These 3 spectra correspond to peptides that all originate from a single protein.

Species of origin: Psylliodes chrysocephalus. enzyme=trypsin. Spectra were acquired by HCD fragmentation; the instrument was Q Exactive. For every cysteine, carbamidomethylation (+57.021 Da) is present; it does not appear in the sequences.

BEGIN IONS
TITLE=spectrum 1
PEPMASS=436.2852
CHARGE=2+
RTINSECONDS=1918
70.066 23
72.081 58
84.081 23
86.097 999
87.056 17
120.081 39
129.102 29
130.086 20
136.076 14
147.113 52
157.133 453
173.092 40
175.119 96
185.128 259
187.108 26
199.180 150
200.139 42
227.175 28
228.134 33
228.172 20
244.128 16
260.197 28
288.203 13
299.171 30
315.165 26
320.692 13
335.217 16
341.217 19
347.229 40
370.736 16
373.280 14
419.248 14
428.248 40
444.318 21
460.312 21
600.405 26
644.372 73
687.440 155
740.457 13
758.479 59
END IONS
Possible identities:
- LASGVALLK 99%
Fragment annotation:
y1	147.11
y2	260.20
y3	373.28
y4	444.32
y6	600.41
y7	687.44
y8	758.48
b2	185.13
b5	428.25
y1-H2O	129.10
y1-NH3	130.09
y7-H2O 2+	335.22
y8-H2O 2+	370.74
a2	157.13
internal LL-CO	199.18
internal LL	227.18
internal GVA	228.13
internal SGV	244.13
internal ASGV	315.17
internal GVAL	341.22
imm(V)	72.08
imm(K-NH3)	84.08
imm(L/I)	86.10

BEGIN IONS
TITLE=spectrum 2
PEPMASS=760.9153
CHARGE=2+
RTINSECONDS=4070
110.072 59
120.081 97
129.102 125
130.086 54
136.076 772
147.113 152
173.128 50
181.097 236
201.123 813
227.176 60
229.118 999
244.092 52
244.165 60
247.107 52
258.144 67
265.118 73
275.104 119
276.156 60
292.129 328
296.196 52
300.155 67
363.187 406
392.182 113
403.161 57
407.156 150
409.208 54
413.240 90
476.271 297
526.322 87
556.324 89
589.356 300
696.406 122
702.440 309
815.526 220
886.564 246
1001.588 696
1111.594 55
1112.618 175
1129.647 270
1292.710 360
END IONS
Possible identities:
- VEYQDALLLLSEK 99%
Fragment annotation:
y1	147.11
y2	276.16
y3	363.19
y4	476.27
y5	589.36
y6	702.44
y7	815.53
y8	886.56
y9	1001.59
y10	1129.65
y11	1292.71
b2	229.12
b3	392.18
y1-H2O	129.10
y1-NH3	130.09
y2-H2O	258.14
y10-NH3	1112.62
y10-H2O 2+	556.32
a2	201.12
internal LL	227.18
internal QD	244.09
internal YQ	292.13
internal DAL	300.16
internal YQD	407.16
internal DALL	413.24
imm(Y)	136.08

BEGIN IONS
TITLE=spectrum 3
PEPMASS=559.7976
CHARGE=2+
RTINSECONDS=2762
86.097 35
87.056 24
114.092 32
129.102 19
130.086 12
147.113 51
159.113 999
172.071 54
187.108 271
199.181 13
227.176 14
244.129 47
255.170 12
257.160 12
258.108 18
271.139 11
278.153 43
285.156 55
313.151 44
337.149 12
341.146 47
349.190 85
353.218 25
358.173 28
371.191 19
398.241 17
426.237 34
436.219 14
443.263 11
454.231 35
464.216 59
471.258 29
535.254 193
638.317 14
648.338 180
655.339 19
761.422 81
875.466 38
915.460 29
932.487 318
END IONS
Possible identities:
- SVGNLIADAMK 99%
Fragment annotation:
y1	147.11
y2	278.15
y3	349.19
y4	464.22
y5	535.25
y6	648.34
y7	761.42
y8	875.47
y9	932.49
b2	187.11
b3	244.13
b4	358.17
b5	471.26
y1-H2O	129.10
y1-NH3	130.09
y9-NH3	915.46
b4-NH3	341.15
b5-NH3	454.23
a2	159.11
a5	443.26
internal GN	172.07
internal LI-CO	199.18
internal LI	227.18
internal ADA	258.11
internal VGN	271.14
internal GNL	285.16
internal IADA	371.19
internal GNLI	398.24
imm(L/I)	86.10
imm(N)	87.06

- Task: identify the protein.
  Heat shock protein 60 (PSYICH_LOCUS5793, A0A9P0CME0).

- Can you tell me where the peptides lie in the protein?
  SVGNLIADAMK (181-191), VEYQDALLLLSEK (237-249), LASGVALLK (397-405).

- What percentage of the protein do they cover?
  Sequence coverage is 6% (33 of 573 residues).